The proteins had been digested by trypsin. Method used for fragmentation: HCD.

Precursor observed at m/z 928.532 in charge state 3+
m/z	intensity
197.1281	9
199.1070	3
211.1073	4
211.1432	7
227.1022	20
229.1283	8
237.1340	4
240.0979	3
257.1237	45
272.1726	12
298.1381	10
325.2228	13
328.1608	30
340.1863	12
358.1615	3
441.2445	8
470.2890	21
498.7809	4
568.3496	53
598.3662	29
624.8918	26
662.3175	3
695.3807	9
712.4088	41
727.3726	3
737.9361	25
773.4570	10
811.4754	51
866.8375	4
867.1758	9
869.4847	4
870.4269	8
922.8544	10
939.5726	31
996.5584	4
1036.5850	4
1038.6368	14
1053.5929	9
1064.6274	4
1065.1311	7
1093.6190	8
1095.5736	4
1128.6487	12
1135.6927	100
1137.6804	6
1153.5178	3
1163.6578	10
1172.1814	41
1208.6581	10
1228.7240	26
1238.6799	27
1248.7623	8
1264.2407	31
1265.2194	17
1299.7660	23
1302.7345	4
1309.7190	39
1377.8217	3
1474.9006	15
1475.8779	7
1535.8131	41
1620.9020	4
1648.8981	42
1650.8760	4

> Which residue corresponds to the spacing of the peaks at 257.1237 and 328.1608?
Taking the difference yields 71.0371, in agreement with alanine (A), residue mass 71.0371.

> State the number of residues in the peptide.
Residue count: 26.

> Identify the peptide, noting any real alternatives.
NAAALSQALRLEAPELPVKVNPTKPR
Conf.: 99%

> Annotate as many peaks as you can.
272.1726 (y2) | 598.3662 (y5) | 712.4088 (y6) | 811.4754 (y7) | 939.5726 (y8) | 470.2890 (y8(2+)) | 1038.6368 (y9) | 1135.6927 (y10) | 568.3496 (y10(2+)) | 1248.7623 (y11) | 624.8918 (y11(2+)) | 1377.8217 (y12) | 737.9361 (y13(2+)) | 773.4570 (y14(2+)) | 1064.6274 (y19(2+)) | 1128.6487 (y20(2+)) | 1172.1814 (y21(2+)) | 1228.7240 (y22(2+)) | 1264.2407 (y23(2+)) | 1299.7660 (y24(2+)) | 866.8375 (y24(3+)) | 257.1237 (b3) | 328.1608 (b4) | 441.2445 (b5) | 727.3726 (b8) | 996.5584 (b10) | 498.7809 (b10(2+)) | 1238.6799 (b12) | 1309.7190 (b13) | 1535.8131 (b15) | 1648.8981 (b16) | 1036.5850 (b20(2+)) | 1093.6190 (b21(2+)) | 695.3807 (y6-NH3) | 1163.6578 (y21-NH3(2+)) | 240.0979 (b3-NH3) | 229.1283 (a3) | 1620.9020 (a16) | 922.8544 (parent-NH3(3+)) | 197.1281 (int(PV)) | 199.1070 (int(PT)) | 211.1432 (int(LP)) | 227.1022 (int(PE)) | 298.1381 (int(EAP)) | 325.2228 (int(PVK)) | 340.1863 (int(PEL)) | 867.1758 (y24(3+) 13C) | 1065.1311 (y19(2+) 13C)